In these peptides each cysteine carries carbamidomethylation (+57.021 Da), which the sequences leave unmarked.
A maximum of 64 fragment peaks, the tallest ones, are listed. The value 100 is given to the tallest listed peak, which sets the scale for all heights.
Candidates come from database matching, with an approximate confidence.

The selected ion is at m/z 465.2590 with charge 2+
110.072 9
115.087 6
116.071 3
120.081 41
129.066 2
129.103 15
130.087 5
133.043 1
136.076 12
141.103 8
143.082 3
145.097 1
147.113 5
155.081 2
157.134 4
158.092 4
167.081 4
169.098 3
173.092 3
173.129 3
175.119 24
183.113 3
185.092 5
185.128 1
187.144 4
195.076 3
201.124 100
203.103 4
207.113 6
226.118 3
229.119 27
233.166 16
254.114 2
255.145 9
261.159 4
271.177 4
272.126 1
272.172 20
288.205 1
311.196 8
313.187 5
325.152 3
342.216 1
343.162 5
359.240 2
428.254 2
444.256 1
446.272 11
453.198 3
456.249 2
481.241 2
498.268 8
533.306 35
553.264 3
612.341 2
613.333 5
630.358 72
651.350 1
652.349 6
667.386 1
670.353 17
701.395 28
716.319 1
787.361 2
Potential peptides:
1. DIAPSSAIR: 0.99
Modifications: none; Theoretical neutral mass: 928.4978 Da; Precursor error: +6.1 ppm; Bonds covered: 7 of 8; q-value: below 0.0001; Neutral mass: 928.503 Da; Stretches of unproven order: D1-I2
Fragment matches:
* 141.103 = int(AP-CO)
* 157.134 = int(IA-CO)
* 158.092 = y(1)-NH3
* 167.081 = int(PS-H2O)
* 169.098 = int(AP)
* 175.119 = y(1)
* 185.092 = int(PS)
* 185.128 = int(IA)
* 201.124 = a(2)
* 229.119 = b(2)
* 254.114 = int(PSS-H2O)
* 271.177 = y(2)-NH3
* 272.126 = int(PSS)
* 288.205 = y(2)
* 342.216 = y(3)-NH3
* 343.162 = int(APSS)
* 359.240 = y(3)
* 446.272 = y(4)
* 456.249 = precursor-H2O²⁺
* 533.306 = y(5)
* 553.264 = b(6)-H2O
* 613.333 = y(6)-NH3
* 630.358 = y(6)
* 701.395 = y(7)

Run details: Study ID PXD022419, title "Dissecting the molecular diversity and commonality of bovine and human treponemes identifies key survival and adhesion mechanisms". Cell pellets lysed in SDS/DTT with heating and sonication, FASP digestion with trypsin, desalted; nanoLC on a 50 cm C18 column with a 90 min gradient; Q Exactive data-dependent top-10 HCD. Sample conditions: material: cell pellet. Proteolysis: trypsin. Measured on Q Exactive.